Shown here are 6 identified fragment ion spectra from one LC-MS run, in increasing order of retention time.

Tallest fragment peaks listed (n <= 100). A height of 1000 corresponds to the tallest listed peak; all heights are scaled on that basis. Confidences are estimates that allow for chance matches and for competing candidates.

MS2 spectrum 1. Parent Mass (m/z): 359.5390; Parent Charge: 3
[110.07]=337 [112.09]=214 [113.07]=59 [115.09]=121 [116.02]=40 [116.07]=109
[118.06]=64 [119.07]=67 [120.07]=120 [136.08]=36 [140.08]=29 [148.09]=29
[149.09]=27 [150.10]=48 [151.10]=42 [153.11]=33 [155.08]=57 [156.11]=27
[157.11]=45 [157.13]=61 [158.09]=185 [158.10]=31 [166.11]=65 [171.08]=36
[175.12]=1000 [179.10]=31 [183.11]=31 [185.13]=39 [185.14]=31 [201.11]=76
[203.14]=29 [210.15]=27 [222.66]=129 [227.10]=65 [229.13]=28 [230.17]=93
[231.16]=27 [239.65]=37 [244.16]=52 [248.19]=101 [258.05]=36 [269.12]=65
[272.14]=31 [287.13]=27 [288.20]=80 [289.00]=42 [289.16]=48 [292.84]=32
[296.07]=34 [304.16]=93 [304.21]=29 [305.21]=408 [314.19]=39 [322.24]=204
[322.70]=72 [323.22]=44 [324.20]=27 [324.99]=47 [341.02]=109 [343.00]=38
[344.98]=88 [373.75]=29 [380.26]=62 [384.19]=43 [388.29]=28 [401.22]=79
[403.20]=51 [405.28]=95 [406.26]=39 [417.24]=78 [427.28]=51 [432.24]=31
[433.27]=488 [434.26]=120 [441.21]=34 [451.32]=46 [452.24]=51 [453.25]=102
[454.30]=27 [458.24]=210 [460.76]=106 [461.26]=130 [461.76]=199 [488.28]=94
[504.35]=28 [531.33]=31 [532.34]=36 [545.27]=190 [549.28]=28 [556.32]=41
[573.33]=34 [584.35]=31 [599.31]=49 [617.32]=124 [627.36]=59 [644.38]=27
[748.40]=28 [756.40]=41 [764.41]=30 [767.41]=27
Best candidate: [+304.2071]-QVSGPER
Match confidence: confident, 99%
Fragment annotation:
* 175.12 = y1
* 433.27 = b1
* 305.21 = whole tag
* 112.09 = imm R-17
* 458.24 = y4
* 545.27 = y5
* 158.09 = y1-17
* 405.28 = a1
* 304.16 = y2
* 401.22 = y3
* 201.11 = y3^2
* 157.11 = y1-18
* 384.19 = y3-17
* 532.34 = b2
* 441.21 = y4-17
* 504.35 = a2
* 287.13 = y2-17

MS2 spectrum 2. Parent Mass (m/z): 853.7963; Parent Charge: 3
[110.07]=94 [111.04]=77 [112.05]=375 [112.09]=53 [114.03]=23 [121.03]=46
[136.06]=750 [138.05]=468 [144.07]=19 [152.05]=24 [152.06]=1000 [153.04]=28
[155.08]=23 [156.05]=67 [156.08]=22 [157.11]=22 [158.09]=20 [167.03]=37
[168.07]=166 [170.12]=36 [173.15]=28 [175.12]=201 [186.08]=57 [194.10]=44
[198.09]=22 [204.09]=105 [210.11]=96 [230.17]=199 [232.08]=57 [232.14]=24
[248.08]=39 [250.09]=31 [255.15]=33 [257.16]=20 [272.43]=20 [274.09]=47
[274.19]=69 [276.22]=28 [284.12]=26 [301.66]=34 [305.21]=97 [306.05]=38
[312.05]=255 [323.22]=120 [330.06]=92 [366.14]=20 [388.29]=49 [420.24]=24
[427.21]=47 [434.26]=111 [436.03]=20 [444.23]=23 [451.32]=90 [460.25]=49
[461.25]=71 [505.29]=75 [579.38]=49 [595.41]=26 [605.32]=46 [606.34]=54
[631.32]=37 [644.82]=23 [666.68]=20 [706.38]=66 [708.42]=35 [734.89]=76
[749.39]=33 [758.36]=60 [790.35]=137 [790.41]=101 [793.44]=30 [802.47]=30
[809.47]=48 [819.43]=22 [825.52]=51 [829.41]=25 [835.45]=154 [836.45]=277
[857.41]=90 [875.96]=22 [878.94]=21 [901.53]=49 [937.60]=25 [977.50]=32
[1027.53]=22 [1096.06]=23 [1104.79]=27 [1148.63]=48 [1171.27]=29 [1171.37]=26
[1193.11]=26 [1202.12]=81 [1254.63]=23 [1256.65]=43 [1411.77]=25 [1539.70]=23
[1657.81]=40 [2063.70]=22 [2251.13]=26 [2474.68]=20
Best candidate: [+304.2071]-EAK[+304.2071]TEEDGPANTEQK[+304.2071]
Match confidence: fairly confident, 90%
Fragment annotation:
* 434.26 = b1
* 305.21 = whole tag
* 451.32 = y1
* 734.89 = b8^2
* 505.29 = b2
* 706.38 = b7^2
* 579.38 = y2
* 809.47 = y4
* 1148.63 = y8
* 708.42 = y3
* 1411.77 = b7
* 937.60 = b3
* 875.96 = b11^2

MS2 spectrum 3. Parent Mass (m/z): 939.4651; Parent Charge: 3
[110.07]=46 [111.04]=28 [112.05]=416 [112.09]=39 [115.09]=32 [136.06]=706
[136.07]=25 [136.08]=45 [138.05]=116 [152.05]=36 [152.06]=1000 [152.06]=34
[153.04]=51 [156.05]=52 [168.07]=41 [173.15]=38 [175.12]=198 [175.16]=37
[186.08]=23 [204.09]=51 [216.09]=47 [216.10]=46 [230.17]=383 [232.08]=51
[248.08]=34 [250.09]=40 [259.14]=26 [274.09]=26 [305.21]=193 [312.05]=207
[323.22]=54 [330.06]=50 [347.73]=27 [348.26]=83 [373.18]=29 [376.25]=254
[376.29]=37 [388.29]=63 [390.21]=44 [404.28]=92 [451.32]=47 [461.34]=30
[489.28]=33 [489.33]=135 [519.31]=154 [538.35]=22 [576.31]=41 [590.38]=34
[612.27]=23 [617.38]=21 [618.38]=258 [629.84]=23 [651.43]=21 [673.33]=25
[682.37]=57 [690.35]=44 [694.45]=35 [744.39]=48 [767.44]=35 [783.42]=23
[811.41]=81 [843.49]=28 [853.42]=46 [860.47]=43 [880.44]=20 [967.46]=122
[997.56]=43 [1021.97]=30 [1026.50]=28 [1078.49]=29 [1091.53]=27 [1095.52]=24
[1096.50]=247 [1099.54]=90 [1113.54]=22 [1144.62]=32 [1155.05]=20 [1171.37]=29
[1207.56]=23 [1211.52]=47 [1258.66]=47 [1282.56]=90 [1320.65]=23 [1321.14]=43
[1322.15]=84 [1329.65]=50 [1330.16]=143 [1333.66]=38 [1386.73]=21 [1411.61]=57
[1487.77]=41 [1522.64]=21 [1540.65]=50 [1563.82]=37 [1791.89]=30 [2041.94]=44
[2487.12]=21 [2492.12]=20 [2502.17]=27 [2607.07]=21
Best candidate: [+304.2071]-VDYESQSTDTQNFSSESK[+304.2071]R
Match confidence: confident, 99%
Fragment annotation:
* 1096.50 = b7-17
* 175.12 = y1
* 305.21 = whole tag
* 519.31 = b2
* 404.28 = b1
* 811.41 = b4
* 682.37 = b3
* 744.39 = y10^2
* 1258.66 = y8
* 136.08 = imm Y
* 997.56 = y6
* 1487.77 = y10
* 112.09 = imm R-17
* 376.29 = a1
* 694.45 = y3
* 1144.62 = y7
* 1026.50 = b6
* 347.73 = y3^2
* 1095.52 = b7-18
* 783.42 = a4
* 629.84 = y8^2
* 1113.54 = b7
* 1386.73 = y9
* 880.44 = b5-18
Probably co-isolated: [+304.2071]-AIEPQK[+304.2071]EEADENYNSVNTR, charge 3, m/z 939.15; its peaks: y3 390.21, y4 489.28, b2 489.33, y5 576.31, b3 618.38, y6 690.35, b5 843.49, y7 853.42, y8 967.46, y10 1211.52, y11 1282.56, y12 1411.61, y13 1540.65

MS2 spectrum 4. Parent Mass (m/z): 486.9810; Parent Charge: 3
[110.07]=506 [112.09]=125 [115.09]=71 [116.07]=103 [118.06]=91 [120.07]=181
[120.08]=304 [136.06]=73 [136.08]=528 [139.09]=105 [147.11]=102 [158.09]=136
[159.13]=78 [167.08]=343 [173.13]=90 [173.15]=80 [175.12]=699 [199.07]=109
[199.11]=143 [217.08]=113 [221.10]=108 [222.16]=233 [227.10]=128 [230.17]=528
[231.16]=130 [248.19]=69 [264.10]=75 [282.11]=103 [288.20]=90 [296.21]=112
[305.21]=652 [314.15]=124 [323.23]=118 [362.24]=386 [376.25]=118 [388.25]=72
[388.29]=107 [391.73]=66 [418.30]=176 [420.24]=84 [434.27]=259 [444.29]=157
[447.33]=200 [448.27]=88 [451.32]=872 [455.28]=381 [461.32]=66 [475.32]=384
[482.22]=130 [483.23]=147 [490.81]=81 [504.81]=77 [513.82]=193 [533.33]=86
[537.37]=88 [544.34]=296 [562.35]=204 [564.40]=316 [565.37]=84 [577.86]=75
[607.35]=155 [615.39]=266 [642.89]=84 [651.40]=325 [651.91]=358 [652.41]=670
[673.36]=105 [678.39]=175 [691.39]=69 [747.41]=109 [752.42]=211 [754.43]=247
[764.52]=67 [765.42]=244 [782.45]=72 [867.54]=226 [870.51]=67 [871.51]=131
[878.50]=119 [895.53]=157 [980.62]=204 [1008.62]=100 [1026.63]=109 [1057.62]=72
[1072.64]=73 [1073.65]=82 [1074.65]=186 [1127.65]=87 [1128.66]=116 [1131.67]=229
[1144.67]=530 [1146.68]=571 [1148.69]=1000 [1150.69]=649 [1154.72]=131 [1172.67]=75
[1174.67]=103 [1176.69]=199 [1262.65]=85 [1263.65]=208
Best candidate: [+304.2071]-RYASLLK[+304.2071]
Match confidence: confident, 98%
Fragment annotation:
* 451.32 = y1
* 305.21 = whole tag
* 136.08 = imm Y
* 564.40 = y2
* 765.42 = b4-17
* 867.54 = a5
* 980.62 = a6
* 678.39 = b3-17
* 895.53 = b5
* 607.35 = b2-17
* 231.16 = b1^2
* 112.09 = imm R-17
* 878.50 = b5-17
* 1008.62 = b6
* 448.27 = b5^2
* 490.81 = y6-18^2
* 504.81 = b6^2
* 782.45 = b4
* 764.52 = y4
* 461.32 = b1
* 391.73 = b4^2

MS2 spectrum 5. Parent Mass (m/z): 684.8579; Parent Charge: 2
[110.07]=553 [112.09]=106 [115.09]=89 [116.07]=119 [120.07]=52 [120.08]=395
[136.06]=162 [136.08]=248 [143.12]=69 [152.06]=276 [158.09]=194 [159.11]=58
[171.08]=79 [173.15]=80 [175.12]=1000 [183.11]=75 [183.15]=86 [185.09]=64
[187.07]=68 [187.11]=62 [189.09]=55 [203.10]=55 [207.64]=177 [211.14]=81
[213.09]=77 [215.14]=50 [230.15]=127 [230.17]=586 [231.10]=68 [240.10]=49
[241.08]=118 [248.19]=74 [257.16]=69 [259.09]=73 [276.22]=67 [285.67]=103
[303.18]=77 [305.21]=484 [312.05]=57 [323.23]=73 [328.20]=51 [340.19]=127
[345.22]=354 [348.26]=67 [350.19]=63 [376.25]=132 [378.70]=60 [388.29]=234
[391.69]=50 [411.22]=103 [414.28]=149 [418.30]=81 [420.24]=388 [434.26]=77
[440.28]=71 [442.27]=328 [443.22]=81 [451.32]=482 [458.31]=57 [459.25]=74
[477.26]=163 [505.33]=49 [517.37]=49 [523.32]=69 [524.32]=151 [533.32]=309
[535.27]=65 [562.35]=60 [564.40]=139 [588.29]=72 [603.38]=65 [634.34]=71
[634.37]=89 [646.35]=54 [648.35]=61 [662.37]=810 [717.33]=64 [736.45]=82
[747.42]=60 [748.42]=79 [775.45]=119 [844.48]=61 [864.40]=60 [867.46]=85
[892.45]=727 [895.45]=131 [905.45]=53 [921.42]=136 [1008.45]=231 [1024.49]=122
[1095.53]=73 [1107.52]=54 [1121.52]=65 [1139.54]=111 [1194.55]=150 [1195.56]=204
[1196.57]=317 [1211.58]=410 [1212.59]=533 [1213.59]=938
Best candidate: [+304.2071]-GTADDM[+15.9949]LAVR
Match confidence: fairly confident, 90%
Fragment annotation:
* 175.12 = y1
* 305.21 = whole tag
* 345.22 = y3
* 158.09 = y1-17
* 1024.49 = b7
* 112.09 = imm R-17
* 303.18 = y5^2
* 1095.53 = b8
* 257.16 = y2-17
* 458.31 = y4
* 328.20 = y3-17

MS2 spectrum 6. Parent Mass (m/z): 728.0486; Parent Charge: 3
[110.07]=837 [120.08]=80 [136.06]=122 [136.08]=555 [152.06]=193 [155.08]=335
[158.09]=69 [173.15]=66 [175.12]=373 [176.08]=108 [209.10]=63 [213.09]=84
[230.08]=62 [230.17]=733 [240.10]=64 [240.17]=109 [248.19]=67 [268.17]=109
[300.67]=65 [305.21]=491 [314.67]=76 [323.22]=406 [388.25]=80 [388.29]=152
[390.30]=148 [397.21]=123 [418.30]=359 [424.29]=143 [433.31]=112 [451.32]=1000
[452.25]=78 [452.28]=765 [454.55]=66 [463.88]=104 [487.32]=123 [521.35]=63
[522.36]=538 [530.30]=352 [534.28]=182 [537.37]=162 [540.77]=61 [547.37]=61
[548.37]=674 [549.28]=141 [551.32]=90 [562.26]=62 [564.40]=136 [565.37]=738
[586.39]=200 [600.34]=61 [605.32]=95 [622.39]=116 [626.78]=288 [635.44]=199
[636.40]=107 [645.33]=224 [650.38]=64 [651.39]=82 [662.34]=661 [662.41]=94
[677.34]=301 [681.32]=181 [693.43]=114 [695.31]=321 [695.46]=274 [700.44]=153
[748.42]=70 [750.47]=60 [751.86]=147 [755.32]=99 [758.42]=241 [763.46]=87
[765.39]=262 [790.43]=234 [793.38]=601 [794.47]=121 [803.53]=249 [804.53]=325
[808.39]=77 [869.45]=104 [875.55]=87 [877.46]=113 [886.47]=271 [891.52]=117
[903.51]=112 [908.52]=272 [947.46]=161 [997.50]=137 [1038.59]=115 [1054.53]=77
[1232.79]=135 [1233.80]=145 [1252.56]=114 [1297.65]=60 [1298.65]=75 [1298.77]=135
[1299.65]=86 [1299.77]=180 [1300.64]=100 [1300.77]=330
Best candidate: [+304.2071]-GGDAGMPGIEENDLAK[+304.2071]
Match confidence: confident, 99%
Fragment annotation:
* 451.32 = y1
* 662.34 = b5
* 793.38 = b6
* 522.36 = y2
* 305.21 = whole tag
* 765.39 = a6
* 635.44 = y3
* 534.28 = b3
* 947.46 = b8
* 433.31 = y1-18
* 605.32 = b4
* 750.47 = y4
Probably co-isolated: [+304.2071]-LFGATNPK[+304.2071], charge 2, m/z 728.45; its peaks: y2 548.37, b2 565.37, b3 622.39, y3 662.41, b4 693.43, y4 763.46, b5 794.47, y6 891.52, b6 908.52, y7 1038.59

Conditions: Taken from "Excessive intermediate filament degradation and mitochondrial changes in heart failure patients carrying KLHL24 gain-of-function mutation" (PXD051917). The sample comes from Homo sapiens. Proteins were proteolysed with trypsin. Mass spectrometer: Orbitrap Exploris 480. Fragmentation method: HCD.